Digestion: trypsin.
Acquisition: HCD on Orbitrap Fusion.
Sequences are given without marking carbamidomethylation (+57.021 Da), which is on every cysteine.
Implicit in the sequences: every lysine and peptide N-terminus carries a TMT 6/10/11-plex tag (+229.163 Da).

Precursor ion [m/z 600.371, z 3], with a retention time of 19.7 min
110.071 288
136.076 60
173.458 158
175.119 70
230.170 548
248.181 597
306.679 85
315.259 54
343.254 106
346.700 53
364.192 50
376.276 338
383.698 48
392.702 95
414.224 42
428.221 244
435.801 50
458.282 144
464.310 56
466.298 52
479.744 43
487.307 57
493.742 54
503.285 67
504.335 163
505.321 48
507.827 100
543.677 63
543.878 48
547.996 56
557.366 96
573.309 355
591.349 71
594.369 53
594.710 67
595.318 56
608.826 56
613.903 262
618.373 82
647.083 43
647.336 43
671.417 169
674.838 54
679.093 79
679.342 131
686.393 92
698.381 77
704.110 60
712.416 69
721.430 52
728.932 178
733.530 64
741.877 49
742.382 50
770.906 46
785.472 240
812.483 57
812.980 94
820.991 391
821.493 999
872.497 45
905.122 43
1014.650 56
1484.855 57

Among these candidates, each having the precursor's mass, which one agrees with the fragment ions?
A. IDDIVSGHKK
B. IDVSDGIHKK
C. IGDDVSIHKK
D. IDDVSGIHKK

A, i.e. IDDIVSGHKK.

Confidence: 99%
Peak assignments:
- 376.276: y1
- 733.530: y2
- 435.801: y3(2+)
- 464.310: y4(2+)
- 1014.650: y5
- 507.827: y5(2+)
- 557.366: y6(2+)
- 613.903: y7(2+)
- 671.417: y8(2+)
- 728.932: y9(2+)
- 343.254: b1
- 458.282: b2
- 573.309: b3
- 686.393: b4
- 872.497: b6
- 712.416: b9(2+)
- 315.259: a1
- 594.369: parent-18(3+)
- 110.071: Imm-H
- 230.170: cleaved tag